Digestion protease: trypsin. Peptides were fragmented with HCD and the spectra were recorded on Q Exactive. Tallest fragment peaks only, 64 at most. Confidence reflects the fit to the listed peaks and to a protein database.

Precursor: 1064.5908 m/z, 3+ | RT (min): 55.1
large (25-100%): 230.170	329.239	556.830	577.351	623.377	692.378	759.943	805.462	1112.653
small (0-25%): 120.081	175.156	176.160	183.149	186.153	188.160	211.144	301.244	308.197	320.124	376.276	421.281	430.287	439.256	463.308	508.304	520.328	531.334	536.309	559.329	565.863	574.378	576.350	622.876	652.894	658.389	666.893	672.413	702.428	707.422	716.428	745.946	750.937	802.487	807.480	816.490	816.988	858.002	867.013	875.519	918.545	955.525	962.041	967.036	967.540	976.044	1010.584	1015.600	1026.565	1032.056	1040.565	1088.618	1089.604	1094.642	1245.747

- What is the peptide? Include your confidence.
  (+229.16)-VTEITK(+229.16)DSVSITW(+31.99)EPPLLDGGSK(+229.16)
Chance of being right: 0.90

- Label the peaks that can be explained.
  376.276	y1
463.308	y2
520.328	y3
577.351	y4
692.378	y5
805.462	y6
918.545	y7
1015.600	y8
508.304	y8^2
1112.653	y9
556.830	y9^2
329.239	b1
430.287	b2
559.329	b3
672.413	b4
565.863	b6^2
1245.747	b7
623.377	b7^2
666.893	b8^2
716.428	b9^2
759.943	b10^2
816.490	b11^2
867.013	b12^2
976.044	b13^2
1040.565	b14^2
1094.642	y9-18
707.422	b9-18^2
750.937	b10-18^2
807.480	b11-18^2
858.002	b12-18^2
967.036	b13-18^2
1032.056	b14-17^2
301.244	a1
531.334	a3
183.149	int PL-28
211.144	int PL
308.197	int PPL
320.124	int TW(+31.99)
421.281	int PPLL
439.256	int PLLD
536.309	int PPLLD
230.170	whole tag
816.988	b11^2+i
967.540	b13-18^2+i